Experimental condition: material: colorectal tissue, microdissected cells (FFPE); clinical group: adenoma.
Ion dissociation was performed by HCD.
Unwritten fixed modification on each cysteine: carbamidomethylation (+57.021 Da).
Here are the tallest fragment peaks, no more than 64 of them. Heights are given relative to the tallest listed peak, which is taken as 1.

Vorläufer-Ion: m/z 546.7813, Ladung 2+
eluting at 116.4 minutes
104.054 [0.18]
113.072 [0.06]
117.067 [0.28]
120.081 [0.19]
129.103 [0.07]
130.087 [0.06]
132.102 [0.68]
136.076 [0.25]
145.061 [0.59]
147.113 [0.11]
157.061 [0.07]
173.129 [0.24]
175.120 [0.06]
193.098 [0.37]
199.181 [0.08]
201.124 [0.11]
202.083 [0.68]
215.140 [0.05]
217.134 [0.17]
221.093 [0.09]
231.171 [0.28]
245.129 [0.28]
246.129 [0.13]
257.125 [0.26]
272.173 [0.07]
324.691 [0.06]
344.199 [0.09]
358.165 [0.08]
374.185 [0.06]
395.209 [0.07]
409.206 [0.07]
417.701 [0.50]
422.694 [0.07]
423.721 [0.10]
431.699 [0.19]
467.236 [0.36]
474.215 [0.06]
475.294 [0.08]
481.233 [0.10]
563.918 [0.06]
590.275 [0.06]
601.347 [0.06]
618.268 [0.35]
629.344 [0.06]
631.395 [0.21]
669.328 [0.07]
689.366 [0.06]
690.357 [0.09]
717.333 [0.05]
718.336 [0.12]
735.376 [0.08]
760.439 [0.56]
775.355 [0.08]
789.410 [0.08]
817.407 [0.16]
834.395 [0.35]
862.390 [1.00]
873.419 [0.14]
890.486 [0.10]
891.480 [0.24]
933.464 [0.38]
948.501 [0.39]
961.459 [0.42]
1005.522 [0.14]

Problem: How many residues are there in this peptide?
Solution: Length: 10 residues.

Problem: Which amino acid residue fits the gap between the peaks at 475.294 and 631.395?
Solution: It works out to 156.101, which fits arginine (R) (residue mass 156.101).

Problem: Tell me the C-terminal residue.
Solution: Leucine or isoleucine [L/I].

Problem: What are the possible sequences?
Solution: SGGMERPFVL (99%)

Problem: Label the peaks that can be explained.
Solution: b8 862.39; y1 132.10; b3 202.08; b2 145.06; y6 760.44; b9 961.46; y8 948.50; a9 933.46; b6 618.27; a8 834.40; internal PF 245.13; a2 117.07; y2 231.17; y7 891.48; y5 631.40; imm. F 120.08; b8^2 431.70; imm. M 104.05; internal PF-CO 217.13; y9 1005.52; b9^2 481.23; internal PFV 344.20; b7^2 358.17; y4 475.29; b8-H2O^2 422.69; internal GMER 474.22; a6 590.28

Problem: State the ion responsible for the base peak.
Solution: Ion: b8. m/z: 862.390. Corresponds to the first 8 residues (SGGMERPF), charge 1+.